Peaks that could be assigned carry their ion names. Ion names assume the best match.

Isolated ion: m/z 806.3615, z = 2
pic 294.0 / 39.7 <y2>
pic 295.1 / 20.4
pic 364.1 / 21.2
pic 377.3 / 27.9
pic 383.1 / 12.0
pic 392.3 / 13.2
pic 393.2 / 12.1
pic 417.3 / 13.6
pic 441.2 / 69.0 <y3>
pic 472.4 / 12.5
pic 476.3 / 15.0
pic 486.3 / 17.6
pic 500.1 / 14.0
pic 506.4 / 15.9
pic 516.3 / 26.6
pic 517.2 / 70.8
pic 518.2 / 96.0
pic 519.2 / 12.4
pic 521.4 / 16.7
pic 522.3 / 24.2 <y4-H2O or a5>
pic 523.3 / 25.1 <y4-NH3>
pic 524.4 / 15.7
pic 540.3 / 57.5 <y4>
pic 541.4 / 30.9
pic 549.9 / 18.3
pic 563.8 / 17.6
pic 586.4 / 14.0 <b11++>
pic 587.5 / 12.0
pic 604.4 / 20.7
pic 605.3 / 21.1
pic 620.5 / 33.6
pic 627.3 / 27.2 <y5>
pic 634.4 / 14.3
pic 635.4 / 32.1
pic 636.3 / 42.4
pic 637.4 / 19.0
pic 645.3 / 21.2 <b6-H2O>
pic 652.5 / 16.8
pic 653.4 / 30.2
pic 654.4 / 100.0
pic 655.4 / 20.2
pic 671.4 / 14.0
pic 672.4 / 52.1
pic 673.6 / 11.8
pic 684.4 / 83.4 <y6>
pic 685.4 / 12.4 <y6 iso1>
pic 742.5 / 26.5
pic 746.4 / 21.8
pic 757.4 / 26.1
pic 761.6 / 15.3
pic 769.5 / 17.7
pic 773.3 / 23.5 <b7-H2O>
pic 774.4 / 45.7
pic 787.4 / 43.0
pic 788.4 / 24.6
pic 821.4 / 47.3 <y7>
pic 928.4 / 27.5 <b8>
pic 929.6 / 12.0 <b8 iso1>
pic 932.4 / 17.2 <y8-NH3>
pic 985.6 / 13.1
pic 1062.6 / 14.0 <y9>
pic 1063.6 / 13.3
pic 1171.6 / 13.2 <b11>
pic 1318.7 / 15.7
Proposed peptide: GETM[Oxidation]DLQHGSVFM[Oxidation]K
How sure: 99%
Monoisotopic mass: 1610.7069 Da | Precursor mass error: +1.0 ppm | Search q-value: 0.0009 | Protein match: L-lactate dehydrogenase (Ldhal6b, Q8BVP2) | Position in protein: 110-123 | Measured neutral mass: 1610.708 Da

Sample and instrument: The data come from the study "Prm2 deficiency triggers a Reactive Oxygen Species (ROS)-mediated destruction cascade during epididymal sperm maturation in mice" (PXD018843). This sample is of Mus musculus origin. The proteins underwent trypsin digestion. Which instrument and fragmentation? LTQ Orbitrap Elite and CID. Fragment m/z values are accurate only to about 0.5.